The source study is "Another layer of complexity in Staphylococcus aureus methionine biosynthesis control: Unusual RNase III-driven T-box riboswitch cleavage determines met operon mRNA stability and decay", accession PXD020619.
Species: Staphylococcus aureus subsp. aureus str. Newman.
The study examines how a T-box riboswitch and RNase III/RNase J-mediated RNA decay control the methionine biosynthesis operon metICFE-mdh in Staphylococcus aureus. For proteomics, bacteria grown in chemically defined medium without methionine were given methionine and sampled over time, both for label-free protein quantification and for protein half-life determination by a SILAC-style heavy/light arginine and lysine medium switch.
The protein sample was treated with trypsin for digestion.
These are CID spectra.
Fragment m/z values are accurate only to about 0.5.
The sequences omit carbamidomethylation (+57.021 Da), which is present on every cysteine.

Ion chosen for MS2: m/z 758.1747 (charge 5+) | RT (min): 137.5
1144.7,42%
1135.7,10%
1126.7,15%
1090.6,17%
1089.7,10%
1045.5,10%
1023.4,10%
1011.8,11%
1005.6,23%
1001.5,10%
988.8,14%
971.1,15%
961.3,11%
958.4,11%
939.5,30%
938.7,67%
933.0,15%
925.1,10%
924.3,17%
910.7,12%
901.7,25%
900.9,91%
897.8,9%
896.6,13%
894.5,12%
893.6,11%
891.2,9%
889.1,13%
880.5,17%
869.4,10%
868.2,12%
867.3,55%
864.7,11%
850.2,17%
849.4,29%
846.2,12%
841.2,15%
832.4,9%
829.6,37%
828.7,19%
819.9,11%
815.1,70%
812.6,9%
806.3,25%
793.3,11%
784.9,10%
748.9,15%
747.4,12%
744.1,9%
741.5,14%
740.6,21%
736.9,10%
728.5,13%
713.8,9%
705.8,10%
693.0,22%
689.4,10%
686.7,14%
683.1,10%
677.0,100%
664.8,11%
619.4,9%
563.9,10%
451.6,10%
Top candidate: DTGTGDTLCGEK[Label:13C(6)15N(2)]NDIILESMEFPEPVIHLSVEPK[Label:13C(6)15N(2)], probability 90%
Elemental formula: C151[13C]12H260N36[15N]4O58S2
Calculated mass: 3785.8351 Da
Precursor error: +0.5 ppm
Share of listed intensity explained: 23%
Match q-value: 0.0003
Species: Staphylococcus aureus
Observed mass: 3785.837 Da
Residues the ladder does not order: D1-D14, S19-M20, P23-E24, P25-K34
Explained peaks:
1144.7,42% b21²⁺
1135.7,10% ?
1126.7,15% y10
1090.6,17% ?
1089.7,10% ?
1045.5,10% ?
1023.4,10% ?
1011.8,11% ?
1005.6,23% ?
1001.5,10% ?
988.8,14% y17²⁺
971.1,15% b18²⁺
961.3,11% ?
958.4,11% ?
939.5,30% ?
938.7,67% ?
933.0,15% ?
925.1,10% ?
924.3,17% ?
910.7,12% ?
901.7,25% ?
900.9,91% ?
897.8,9% ?
896.6,13% ?
894.5,12% ?
893.6,11% ?
891.2,9% ?
889.1,13% ?
880.5,17% ?
869.4,10% ?
868.2,12% ?
867.3,55% ?
864.7,11% ?
850.2,17% ?
849.4,29% ?
846.2,12% ?
841.2,15% ?
832.4,9% ?
829.6,37% ?
828.7,19% ?
819.9,11% ?
815.1,70% y14²⁺
812.6,9% ?
806.3,25% ?
793.3,11% b15²⁺
784.9,10% ?
748.9,15% ?
747.4,12% ?
744.1,9% ?
741.5,14% ?
740.6,21% ?
736.9,10% b14²⁺
728.5,13% ?
713.8,9% ?
705.8,10% ?
693.0,22% ?
689.4,10% ?
686.7,14% ?
683.1,10% ?
677.0,100% y12²⁺
664.8,11% ?
619.4,9% ?
563.9,10% ?
451.6,10% ?